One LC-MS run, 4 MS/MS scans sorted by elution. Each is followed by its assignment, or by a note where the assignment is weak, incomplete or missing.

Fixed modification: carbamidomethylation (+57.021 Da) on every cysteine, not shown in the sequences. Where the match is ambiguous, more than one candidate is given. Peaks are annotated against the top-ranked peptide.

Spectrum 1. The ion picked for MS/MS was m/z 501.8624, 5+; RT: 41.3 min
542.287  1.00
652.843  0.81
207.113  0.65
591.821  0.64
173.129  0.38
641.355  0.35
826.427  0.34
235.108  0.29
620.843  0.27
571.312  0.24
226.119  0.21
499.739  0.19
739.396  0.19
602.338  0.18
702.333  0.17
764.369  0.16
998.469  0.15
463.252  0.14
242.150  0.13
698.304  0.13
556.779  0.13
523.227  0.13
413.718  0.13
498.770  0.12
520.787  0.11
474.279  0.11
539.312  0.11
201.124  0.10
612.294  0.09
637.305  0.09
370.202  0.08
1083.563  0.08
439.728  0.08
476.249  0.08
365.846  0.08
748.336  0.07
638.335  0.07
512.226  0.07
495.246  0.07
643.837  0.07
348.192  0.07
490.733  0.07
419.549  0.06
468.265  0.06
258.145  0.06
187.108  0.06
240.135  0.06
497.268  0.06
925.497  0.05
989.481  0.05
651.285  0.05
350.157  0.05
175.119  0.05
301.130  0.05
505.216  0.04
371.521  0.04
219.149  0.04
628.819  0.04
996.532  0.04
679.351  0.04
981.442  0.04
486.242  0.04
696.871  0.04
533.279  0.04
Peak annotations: {"474.279": "y4", "602.338": "y5 +Q", "739.396": "y6 +H", "370.202": "y6++", "826.427": "y7 +S", "413.718": "y7++", "925.497": "y8 +V", "463.252": "y8++", "996.532": "y9 +A", "498.770": "y9++", "1083.563": "y10 +S", "542.287": "y10++", "591.821": "y11++ +V", "641.355": "y12++ +V", "235.108": "b2 +SF", "348.192": "b3 +L", "476.249": "b4 +Q", "998.469": "b9", "499.739": "b9++", "612.294": "b11++ +PQ", "533.279": "y10-H2O++", "696.871": "y13-NH3++", "981.442": "b9-NH3", "490.733": "b9-H2O++", "207.113": "a2", "187.108": "internal VS", "226.119": "internal QP", "240.135": "internal VSA-H2O", "242.150": "internal LQ", "258.145": "internal VSA", "523.227": "internal PHSSN"}
Matches: {"SFLQPHSSNPQVVSAVSHQGKRN selected as M+1": "good"}

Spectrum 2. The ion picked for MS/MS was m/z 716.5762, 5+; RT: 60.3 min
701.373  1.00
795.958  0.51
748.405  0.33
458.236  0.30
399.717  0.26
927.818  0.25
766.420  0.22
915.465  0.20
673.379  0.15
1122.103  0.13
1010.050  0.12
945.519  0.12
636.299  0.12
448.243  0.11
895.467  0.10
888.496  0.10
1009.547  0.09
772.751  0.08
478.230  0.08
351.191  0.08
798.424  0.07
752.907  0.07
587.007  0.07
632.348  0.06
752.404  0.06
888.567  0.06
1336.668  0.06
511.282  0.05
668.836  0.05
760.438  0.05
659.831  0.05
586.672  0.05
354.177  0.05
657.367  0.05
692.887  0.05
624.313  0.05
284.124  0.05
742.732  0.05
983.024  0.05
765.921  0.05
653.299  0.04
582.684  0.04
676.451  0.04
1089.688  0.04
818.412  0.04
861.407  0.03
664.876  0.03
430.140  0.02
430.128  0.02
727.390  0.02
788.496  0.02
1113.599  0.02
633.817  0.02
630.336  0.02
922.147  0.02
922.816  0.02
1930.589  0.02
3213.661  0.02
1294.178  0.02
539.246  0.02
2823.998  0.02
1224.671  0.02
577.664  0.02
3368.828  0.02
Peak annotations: {"1224.671": "y11", "795.958": "y14++ +PLR", "888.496": "y16++ +GQ", "945.519": "y17++ +N", "1009.547": "y18++ +Q", "673.379": "y18+++", "1122.103": "y20++ +PQ", "748.405": "y20+++", "1294.178": "y24++", "927.818": "y26+++ +PP", "630.336": "b6", "701.373": "b7 +A", "351.191": "b7++", "798.424": "b8 +P", "399.717": "b8++", "895.467": "b9 +P", "448.243": "b9++", "1336.668": "b14", "668.836": "b14++", "1113.599": "y20-NH3++", "624.313": "b13-H2O++", "659.831": "b14-H2O++", "284.124": "internal PAD", "354.177": "internal PQQ", "478.230": "internal PPPAD", "539.246": "internal PPADSA", "653.299": "internal PQQNGQ", "676.451": "internal PLRPLV", "1010.050": "y18++ 13C"}
Matches: {"TARPFGAPPPADSAPQQNGQPLRPLVPDASKQ[+0.9840]RL": "good"}

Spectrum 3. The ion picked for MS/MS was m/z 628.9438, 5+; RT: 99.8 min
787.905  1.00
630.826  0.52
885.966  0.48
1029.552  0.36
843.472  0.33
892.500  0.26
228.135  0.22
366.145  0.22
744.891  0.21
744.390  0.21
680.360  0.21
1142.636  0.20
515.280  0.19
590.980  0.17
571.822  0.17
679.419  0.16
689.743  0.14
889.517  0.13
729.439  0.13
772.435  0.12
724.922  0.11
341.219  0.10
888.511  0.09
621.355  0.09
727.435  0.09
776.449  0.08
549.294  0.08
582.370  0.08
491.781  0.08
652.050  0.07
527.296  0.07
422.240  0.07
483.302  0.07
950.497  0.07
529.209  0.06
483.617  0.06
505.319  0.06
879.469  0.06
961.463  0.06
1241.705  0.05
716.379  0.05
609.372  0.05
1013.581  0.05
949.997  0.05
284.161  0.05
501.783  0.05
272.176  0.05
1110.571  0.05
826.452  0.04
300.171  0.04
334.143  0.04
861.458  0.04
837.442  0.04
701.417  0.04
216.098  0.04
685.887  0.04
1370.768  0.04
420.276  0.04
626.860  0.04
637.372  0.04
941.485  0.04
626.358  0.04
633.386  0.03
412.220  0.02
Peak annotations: {"826.452": "y8", "491.781": "y9++ +R", "549.294": "y10++ +D", "630.826": "y11++ +Y", "680.360": "y12++ +V", "744.390": "y14++ +GA", "787.905": "y15++ +S", "837.442": "y16++ +V", "885.966": "y17++ +P", "590.980": "y17+++", "949.997": "y18++ +Q", "609.372": "b5", "772.435": "b6 +Y", "843.472": "b7 +A", "422.240": "b7++", "1029.552": "b8 +W", "515.280": "b8++", "1142.636": "b9 +I", "571.822": "b9++", "1241.705": "b10 +V", "621.355": "b10++", "941.485": "y18-NH3++", "216.098": "internal SGA", "228.135": "internal VQ", "272.176": "internal WI-CO", "284.161": "internal PVS", "300.171": "internal WI", "341.219": "internal IVQ", "412.220": "internal QPVS", "527.296": "internal WIVQ", "744.891": "y14++ 13C", "950.497": "y18++ 13C"}
Matches: {"LIRPEYAWIVQPVSGAVYDRPGASPKRN selected as M+1": "good"}

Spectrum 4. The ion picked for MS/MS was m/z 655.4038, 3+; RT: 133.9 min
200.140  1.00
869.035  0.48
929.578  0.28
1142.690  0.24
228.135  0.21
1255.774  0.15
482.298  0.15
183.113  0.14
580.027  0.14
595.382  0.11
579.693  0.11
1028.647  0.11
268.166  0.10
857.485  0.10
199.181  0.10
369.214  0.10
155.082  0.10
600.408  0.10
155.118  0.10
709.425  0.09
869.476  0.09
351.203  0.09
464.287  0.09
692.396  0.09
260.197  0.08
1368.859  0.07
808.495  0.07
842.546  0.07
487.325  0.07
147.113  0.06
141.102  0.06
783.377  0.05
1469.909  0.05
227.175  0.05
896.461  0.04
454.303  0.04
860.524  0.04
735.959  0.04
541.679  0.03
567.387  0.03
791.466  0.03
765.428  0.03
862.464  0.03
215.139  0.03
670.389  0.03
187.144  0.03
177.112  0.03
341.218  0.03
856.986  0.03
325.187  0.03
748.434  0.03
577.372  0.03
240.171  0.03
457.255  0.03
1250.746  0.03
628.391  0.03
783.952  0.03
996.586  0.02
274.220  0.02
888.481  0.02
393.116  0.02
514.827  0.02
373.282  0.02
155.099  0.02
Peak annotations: {"260.197": "y2 +KL", "373.282": "y3 +L", "187.144": "y3++", "600.408": "y5 +NI", "228.135": "b2 +NI", "325.187": "b3 +P", "709.425": "b7", "692.396": "b7-NH3", "200.140": "a2", "155.082": "internal PG", "199.181": "internal LL-CO", "215.139": "internal IT", "227.175": "internal LL", "268.166": "internal IPG", "341.218": "internal LNI", "369.214": "internal PGIT", "454.303": "internal LNIL", "482.298": "internal PGITL", "595.382": "internal PGITLL"}
Matches: {"NIPGITLLN[+0.9840]VSKLNILKL": "fair", "NIPGITLLNVSKLN[+0.9840]ILKL": "speculative"}
Same sequence; the site is what is uncertain.

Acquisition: The sample material stems from Homo sapiens. Sample details: strain: A549; material: cells; treatment: TNF-alpha; extract: diGly ubiquitin remnant enrichment, SCX fractionation; method: SILAC labelling; fraction: 5. Fragmentation: HCD.